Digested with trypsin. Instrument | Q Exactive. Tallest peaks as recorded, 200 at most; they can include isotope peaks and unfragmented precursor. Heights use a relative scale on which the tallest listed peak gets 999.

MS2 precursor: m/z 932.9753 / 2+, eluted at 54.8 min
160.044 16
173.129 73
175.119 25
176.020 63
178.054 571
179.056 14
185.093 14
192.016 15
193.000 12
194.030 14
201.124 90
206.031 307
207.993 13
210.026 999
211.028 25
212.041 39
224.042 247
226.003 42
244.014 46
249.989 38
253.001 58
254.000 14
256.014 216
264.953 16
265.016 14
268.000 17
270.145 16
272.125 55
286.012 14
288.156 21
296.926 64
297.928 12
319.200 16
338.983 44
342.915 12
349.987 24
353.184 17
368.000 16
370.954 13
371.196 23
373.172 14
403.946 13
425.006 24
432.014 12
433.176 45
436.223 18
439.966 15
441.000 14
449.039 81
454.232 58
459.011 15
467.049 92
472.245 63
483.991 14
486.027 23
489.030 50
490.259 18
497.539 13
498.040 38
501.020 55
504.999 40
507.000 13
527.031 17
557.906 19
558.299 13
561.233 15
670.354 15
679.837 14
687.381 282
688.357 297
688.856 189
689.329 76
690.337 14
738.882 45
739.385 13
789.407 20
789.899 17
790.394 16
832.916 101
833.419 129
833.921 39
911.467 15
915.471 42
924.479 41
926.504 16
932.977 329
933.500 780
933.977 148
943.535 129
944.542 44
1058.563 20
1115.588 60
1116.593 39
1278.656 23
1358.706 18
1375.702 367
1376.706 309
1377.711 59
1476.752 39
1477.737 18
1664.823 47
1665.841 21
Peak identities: {"173.13": "a_2", "175.12": "y_1", "201.12": "b_2", "270.15": "b_3-H2O", "288.16": "b_3", "371.20": "b_4-H2O", "433.18": "int(PYGD)", "472.25": "b_5-H2O", "490.26": "b_5", "558.30": "y_11++", "561.23": "int(PYGDQ)", "670.35": "y_7-NH3", "679.84": "y_13-NH3++", "687.38": "y_7", "688.36": "y_13++", "688.86": "y_13++ M+1", "689.33": "int(PYGDQK)", "690.34": "int(PYGDQK) M+1", "738.88": "y_14++", "739.39": "y_14++ M+1", "789.41": "y_15++", "832.92": "y_16++", "833.42": "y_16++ M+1", "833.92": "y_16++ M+2", "924.48": "precursor-NH3++", "926.50": "y_9-NH3", "932.98": "precursor++", "943.54": "y_9", "944.54": "y_9 M+1", "1058.56": "y_10", "1115.59": "y_11", "1116.59": "y_11 M+1", "1278.66": "y_12", "1375.70": "y_13", "1376.71": "y_13 M+1", "1377.71": "y_13 M+2", "1476.75": "y_14", "1664.82": "y_16"}
Best match: TVSTTPYGDQKPGTSGLR (very strong, 99%)
Modifications: none; Chemical formula: C79H129N23O29; Matched intensity: 40%; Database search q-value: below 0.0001; Neutral mass: 1863.936 Da; Stretches of unproven order: T1-V2, Q10-K11, P12-L17